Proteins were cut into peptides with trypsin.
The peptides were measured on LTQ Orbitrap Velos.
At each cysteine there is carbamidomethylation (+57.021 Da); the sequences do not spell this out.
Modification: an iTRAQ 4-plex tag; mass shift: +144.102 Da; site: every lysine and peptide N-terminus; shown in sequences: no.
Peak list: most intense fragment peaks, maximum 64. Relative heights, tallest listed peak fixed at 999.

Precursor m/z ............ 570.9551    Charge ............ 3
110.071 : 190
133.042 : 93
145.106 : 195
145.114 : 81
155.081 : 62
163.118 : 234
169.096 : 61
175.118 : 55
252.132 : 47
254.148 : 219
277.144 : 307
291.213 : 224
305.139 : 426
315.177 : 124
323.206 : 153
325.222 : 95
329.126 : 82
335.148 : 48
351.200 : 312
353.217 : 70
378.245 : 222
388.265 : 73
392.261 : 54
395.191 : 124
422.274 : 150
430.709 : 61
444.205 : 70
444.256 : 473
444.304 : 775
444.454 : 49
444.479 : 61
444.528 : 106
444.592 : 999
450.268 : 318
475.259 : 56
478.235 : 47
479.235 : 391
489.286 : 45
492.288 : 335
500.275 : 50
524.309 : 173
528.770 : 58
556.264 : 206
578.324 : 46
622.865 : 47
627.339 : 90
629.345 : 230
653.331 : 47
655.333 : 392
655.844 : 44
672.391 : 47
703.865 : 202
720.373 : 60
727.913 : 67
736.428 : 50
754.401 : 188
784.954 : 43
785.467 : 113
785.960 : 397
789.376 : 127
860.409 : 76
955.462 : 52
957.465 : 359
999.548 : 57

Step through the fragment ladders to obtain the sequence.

The precursor is at m/z 570.9551, its charge is 3+, and its neutral mass is 1709.843 Da.

The y ladder begins at 19.018 (water plus a proton) and is read from the C-terminus:
y1 291.213: +272.195 = K(+144.10)
y2 378.245: +87.032 = S
y3 492.288: +114.043 = N
y4 629.345: +137.057 = H
y5 789.376: +160.031 = C(+57.02)
y6 860.409: +71.033 = A
y7 957.465: +97.056 = P
From the final y ion to the full peptide (MH+): 753.39 = an open gap

b series, read from the N-terminus, beginning at a proton (1.007):
b1 305.139: +304.132 = C(+57.02) with the terminal +144.10
b(n) 556.264: +251.125 = an open gap
b(n) 655.333: +99.069 = V
b(n) 754.401: +99.068 = V

Result: C(251.125 Da)VVPACHNSK, incomplete where a mass is shown.

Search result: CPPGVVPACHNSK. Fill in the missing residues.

Gap 251.125 -> PPG (251.127)
Peptide mass: 1709.859 Da (calculated).

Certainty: high
Fragment ions: 305.139 b1, 655.333 b5, 479.235 y7++, 957.465 y7, 492.288 y3, 450.268 internal PPGVV, 351.200 internal PPGV, 277.144 a1, 629.345 y4, 291.213 y1, 378.245 y2, 254.148 internal PGV, 556.264 b4, 703.865 y12++, 145.106 whole tag, 110.071 imm H, 754.401 b6, 789.376 y5, 395.191 y5++, 315.177 y4++, 133.042 imm C(cam), 627.339 a5, 329.126 internal PAC, 860.409 y6, 353.217 internal PGVV, 155.081 internal PG, 430.709 y6++, 169.096 internal PA, 528.770 y8++, 475.259 y3-NH3, 252.132 internal PPG